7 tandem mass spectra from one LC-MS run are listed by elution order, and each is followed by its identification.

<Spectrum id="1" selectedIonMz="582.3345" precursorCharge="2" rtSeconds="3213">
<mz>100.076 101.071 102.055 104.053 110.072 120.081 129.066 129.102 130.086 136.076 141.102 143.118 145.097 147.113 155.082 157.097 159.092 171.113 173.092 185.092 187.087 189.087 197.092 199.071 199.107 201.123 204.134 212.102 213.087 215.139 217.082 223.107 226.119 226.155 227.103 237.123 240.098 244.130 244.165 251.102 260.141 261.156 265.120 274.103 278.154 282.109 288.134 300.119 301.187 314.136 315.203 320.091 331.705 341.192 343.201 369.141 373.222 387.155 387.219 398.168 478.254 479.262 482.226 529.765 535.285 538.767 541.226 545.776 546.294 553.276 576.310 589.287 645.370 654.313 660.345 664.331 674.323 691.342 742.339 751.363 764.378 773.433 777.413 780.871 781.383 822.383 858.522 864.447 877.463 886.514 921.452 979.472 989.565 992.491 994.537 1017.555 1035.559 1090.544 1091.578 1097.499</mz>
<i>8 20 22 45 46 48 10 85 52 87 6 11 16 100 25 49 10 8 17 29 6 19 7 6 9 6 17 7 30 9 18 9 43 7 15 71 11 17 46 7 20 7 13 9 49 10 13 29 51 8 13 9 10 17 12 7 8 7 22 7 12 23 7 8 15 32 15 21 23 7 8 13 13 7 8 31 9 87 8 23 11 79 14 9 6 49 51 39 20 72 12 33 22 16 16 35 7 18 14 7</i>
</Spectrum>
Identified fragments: 101.071: imm(Q); 102.055: imm(E); 104.053: imm(M); 120.081: imm(F); 129.102: y1-18; 130.086: y1-17; 147.113: y1; 260.141: y2-18; 278.154: y2; 387.219: b6(2+); 645.370: b5; 773.433: b6; 858.522: a7; 886.514: b7; 989.565: a8; 1017.555: b8
Potential peptides:
- IFREVQIMK	confident, 99%
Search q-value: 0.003
Source protein: Serine/threonine-protein kinase SIK3 (Sik3, Q6P4S6)
Residues: 110-118
Probably co-isolated: TYSECEDGTYSPEISWHHGK, charge 4, m/z 582.25; its peaks: 204.134: y2; 265.120: b2; 341.192: y3; 478.254: y4; 664.331: y5; 751.363: y6; 864.447: y7; 1090.544: y9

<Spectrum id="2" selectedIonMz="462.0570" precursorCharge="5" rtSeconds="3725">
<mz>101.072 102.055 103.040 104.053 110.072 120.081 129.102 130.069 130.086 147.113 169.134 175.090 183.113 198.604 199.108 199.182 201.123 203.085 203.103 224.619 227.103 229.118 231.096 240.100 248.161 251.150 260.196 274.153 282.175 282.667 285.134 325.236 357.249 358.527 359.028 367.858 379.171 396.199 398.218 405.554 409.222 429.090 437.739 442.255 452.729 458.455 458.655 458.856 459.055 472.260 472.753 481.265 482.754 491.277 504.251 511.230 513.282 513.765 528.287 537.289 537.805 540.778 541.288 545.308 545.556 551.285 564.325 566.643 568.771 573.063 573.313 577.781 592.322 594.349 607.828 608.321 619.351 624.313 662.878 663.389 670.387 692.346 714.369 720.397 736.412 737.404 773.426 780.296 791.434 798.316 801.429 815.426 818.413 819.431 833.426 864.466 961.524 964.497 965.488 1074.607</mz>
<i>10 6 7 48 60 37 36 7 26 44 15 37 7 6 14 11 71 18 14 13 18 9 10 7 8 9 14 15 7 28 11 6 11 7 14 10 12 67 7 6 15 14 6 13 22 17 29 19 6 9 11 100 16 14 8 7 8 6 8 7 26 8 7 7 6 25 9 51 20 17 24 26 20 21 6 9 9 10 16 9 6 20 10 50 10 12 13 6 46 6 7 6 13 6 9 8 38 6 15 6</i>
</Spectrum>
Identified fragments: 101.072: a1; 102.055: imm(E); 110.072: imm(H); 120.081: imm(F); 129.102: y1-18; 130.086: y1-17; 147.113: y1; 198.604: b3-17(2+); 199.108: PE-28 internal; 227.103: PE internal; 240.100: b2-17; 248.161: y2; 251.150: HL internal; 285.134: FH internal; 396.199: b3-17; 398.218: FHL internal; 409.222: b7-18(2+); 442.255: y11(3+); 458.455: parent-18(5+); 458.655: parent-17(5+); 458.856: parent-17(5+) M+1; 459.055: parent-17(5+) M+2; 472.260: y8-18(2+); 472.753: y8-17(2+); 481.265: y8(2+); 482.754: b8-18(2+); 491.277: y12(3+); 511.230: PEFH internal; 537.805: y9(2+); 551.285: b9-18(2+); 566.643: y14(3+); 592.322: b5-17; 594.349: y10(2+); 607.828: b10-18(2+); 608.321: b10-17(2+); 624.313: PEFHL internal; 662.878: y11(2+); 714.369: PGQRFQ internal; 736.412: y12(2+); 737.404: PEFHLL internal; 818.413: b7-17; 864.466: y7; 961.524: y8; 964.497: b8-18; 965.488: b8-17; 1074.607: y9
Potential peptides:
- QQRPVPEFHLLPGQRFQTK	confident, 99%
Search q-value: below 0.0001
Source protein: Tyrosine-protein kinase Lyn (Lyn, P25911)
Residues: 41-59

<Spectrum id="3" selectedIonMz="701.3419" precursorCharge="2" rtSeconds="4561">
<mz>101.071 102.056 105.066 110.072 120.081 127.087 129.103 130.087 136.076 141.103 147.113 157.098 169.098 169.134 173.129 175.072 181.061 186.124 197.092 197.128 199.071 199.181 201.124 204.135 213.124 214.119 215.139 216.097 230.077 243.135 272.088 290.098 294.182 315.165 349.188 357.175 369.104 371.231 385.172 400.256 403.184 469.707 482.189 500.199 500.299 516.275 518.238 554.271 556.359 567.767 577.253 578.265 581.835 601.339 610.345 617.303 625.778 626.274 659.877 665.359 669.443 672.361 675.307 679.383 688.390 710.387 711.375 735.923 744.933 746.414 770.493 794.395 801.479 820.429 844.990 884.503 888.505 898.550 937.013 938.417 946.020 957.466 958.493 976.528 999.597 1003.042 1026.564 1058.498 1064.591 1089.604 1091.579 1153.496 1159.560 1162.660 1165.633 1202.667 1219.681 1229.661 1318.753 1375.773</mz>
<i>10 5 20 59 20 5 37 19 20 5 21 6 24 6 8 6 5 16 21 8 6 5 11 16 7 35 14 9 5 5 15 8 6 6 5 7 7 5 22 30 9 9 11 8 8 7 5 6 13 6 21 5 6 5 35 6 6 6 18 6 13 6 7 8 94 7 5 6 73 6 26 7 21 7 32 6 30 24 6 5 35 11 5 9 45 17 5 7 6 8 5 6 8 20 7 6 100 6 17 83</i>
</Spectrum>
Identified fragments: 102.056: a1; 120.081: imm(F); 129.103: y1-18; 130.087: y1-17; 136.076: imm(Y); 147.113: y1; 215.139: a2; 243.135: b2; 294.182: y2; 665.359: y5; 794.395: y6; 957.466: y7; 1058.498: y8; 1159.560: y9
Potential peptides:
- ELTTYEIEEFK	probable, 90%
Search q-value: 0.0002
Source protein: Opioid growth factor receptor-like protein 1 (Ogfrl1, Q8VE52)
Residues: 176-186

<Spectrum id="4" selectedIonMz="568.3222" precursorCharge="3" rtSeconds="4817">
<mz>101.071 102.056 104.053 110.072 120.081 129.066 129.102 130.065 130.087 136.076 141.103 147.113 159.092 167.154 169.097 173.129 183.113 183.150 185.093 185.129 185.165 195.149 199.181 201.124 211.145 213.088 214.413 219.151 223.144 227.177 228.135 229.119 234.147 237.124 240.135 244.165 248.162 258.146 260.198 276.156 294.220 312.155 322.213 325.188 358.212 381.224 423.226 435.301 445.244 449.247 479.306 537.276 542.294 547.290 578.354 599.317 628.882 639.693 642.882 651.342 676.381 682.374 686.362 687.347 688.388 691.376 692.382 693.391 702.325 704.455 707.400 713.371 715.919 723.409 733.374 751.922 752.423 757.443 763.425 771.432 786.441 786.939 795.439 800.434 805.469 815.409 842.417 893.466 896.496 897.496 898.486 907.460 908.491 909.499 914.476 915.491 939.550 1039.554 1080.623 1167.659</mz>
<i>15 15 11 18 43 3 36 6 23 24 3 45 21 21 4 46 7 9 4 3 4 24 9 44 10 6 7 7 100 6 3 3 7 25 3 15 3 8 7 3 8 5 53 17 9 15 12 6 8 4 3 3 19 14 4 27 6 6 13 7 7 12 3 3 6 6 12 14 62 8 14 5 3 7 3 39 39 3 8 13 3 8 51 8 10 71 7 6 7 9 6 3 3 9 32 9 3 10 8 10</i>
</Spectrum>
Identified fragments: 101.071: imm(Q); 102.056: imm(E); 120.081: imm(F); 129.102: y1-18; 130.087: y1-17; 147.113: y1; 173.129: a2; 183.113: b2-18; 201.124: b2; 228.135: GAV internal; 240.135: b3-18; 258.146: b3; 276.156: y2; 423.226: y3; 651.342: y5; 723.409: y12(2+); 751.922: y13(2+); 752.423: y13(2+) M+1; 786.441: y14-18(2+); 795.439: y14(2+); 907.460: y7
Potential peptides:
- LSGAVRIVQQLDFEK	confident, 99%
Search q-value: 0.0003
Source protein: FAT atypical cadherin 1 (Fat1, A0A1L1SQU7)
Residues: 980-994

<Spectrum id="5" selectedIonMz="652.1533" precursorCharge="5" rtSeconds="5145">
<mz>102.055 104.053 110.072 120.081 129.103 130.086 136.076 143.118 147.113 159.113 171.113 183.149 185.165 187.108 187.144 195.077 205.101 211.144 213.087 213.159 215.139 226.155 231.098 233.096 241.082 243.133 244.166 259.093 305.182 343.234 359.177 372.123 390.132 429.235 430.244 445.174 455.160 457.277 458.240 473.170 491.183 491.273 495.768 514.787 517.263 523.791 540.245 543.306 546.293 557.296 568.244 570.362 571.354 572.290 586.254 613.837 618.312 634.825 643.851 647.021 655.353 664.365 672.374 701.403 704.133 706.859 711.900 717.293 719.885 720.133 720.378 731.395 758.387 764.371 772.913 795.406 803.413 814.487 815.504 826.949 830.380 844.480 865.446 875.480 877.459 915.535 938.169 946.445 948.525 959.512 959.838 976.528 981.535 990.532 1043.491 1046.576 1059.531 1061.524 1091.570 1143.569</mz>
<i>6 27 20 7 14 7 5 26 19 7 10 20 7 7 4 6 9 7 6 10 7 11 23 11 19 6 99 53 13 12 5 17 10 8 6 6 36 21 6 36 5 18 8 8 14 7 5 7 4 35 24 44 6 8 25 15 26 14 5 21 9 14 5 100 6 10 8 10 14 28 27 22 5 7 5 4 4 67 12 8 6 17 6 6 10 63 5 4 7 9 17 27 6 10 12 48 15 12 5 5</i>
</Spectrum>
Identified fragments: 102.055: imm(E); 104.053: imm(M); 110.072: imm(H); 120.081: imm(F); 129.103: y1-18; 130.086: y1-17; 136.076: imm(Y); 143.118: a2; 147.113: y1; 159.113: y3(2+); 171.113: b2; 491.273: b9(2+); 731.395: b19(3+); 815.504: y8; 948.525: y17(2+); 959.512: y25(3+); 959.838: y25(3+) M+1; 981.535: b17(2+)
Potential peptides:
- AVPLPM(ox)TVRGHWFLSPRTEYSVAVQTAVK	probable, 90%
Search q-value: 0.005
Source protein: Phytanoyl-CoA hydroxylase-interacting protein (Phyhip, Q8K0S0)
Residues: 65-93
Probably co-isolated: FPRYAEIVHLTLPDGTK, charge 3, m/z 653.02; its peaks: 305.182: y3; 517.263: y5; 764.371: b6; 844.480: y8; 877.459: b7; 976.528: b8

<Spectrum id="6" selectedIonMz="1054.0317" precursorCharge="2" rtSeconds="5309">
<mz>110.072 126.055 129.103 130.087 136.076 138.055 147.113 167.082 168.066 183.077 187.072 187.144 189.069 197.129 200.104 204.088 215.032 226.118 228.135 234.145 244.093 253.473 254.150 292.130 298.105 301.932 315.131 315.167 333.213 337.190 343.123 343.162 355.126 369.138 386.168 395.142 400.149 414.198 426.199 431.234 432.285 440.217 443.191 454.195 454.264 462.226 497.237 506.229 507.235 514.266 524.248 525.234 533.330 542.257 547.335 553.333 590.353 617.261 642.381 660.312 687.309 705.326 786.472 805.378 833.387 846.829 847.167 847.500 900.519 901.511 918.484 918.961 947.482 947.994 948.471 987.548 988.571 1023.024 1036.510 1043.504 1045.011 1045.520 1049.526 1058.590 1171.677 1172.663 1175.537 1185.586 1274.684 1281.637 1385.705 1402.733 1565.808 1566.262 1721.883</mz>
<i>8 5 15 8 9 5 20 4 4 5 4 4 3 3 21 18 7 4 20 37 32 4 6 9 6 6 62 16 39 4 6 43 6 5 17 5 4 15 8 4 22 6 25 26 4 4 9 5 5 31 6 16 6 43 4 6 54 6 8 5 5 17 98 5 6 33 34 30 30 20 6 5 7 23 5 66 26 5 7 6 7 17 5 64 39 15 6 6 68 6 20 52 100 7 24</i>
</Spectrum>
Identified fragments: 129.103: y1-18; 130.087: y1-17; 136.076: imm(Y); 147.113: y1; 183.077: b2-17; 187.072: DA internal; 197.129: PV internal; 200.104: b2; 228.135: AGV internal; 234.145: y2; 244.093: QD internal; 254.150: PVG internal; 292.130: YQ internal; 298.105: b3-17; 315.131: b3; 333.213: y3; 343.162: DAGV internal; 369.138: b4-17; 386.168: b4; 395.142: YQC internal; 432.285: y4; 443.191: b5; 454.264: PVGTV internal; 514.266: a6; 524.248: b6-18; 525.234: b6-17; 533.330: y5; 542.257: b6; 553.333: PVGTVV internal; 590.353: y6; 687.309: b7-18; 705.326: b7; 786.472: y8; 833.387: b8; 900.519: y9; 987.548: y10; 1045.011: parent-18(2+); 1045.520: parent-17(2+); 1058.590: y11; 1171.677: y12; 1274.684: y13; 1385.705: y14-17; 1402.733: y14; 1565.808: y15; 1721.883: y17
Potential peptides:
- AQDAGVYQCLASNPVGTVVSK	confident, 99%
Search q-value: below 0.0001
Source protein: Contactin-2 (Cntn2, Q61330)
Residues: 105-125

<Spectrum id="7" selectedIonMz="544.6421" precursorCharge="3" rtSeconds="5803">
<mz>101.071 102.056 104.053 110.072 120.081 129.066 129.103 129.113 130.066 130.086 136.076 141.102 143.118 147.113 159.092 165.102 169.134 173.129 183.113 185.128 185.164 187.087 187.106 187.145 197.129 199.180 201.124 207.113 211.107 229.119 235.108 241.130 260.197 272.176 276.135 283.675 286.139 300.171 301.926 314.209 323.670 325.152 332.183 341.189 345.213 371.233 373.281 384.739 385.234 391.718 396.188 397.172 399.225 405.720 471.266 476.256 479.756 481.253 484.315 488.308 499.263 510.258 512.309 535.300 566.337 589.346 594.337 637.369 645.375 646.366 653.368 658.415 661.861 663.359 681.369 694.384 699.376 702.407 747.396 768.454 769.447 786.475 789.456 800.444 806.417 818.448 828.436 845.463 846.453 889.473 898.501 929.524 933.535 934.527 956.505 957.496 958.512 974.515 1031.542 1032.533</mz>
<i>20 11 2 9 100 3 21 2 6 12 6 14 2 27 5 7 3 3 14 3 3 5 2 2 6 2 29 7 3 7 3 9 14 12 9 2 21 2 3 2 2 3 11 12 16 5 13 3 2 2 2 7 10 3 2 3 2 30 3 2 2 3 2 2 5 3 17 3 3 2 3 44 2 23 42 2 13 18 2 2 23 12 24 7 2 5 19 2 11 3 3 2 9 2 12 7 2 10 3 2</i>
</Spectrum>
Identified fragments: 101.071: imm(Q); 102.056: a1; 120.081: imm(F); 129.103: y1-18; 129.113: imm(R); 130.086: y1-17; 147.113: y1; 187.145: y3(2+); 201.124: a2; 207.113: SF-28 internal; 211.107: b2-18; 229.119: b2; 235.108: SF internal; 241.130: b4-18(2+); 260.197: y2; 276.135: FQ internal; 286.139: LGD internal; 325.152: b3-18; 341.189: b6-18(2+); 373.281: y3; 384.739: y7-18(2+); 399.225: LGDL internal; 471.266: a4; 481.253: b4-18; 488.308: y4; 499.263: b4; 535.300: b9-18(2+); 594.337: b5-18; 645.375: y11(2+); 658.415: y6; 681.369: b6-18; 699.376: b6; 702.407: y12(2+); 768.454: y7-18; 769.447: y7-17; 786.475: y7; 818.448: a7; 828.436: b7-18; 846.453: b7; 933.535: y8; 956.505: b8-18; 957.496: b8-17; 974.515: b8
Potential peptides:
- EVNRLSFQLGDLLK	confident, 99%
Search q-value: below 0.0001
Source protein: Receptor-type tyrosine-protein phosphatase N2 (Ptprn2, P80560)
Residues: 377-390

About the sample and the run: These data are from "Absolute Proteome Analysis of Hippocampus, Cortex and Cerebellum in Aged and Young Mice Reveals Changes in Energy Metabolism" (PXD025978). Sample species: Mus musculus. Experimental condition: strain: C57BL/10J; extract: SDS lysate, MED FASP LysC and trypsin digest. The protease here was trypsin. Acquired on Q Exactive HF with HCD.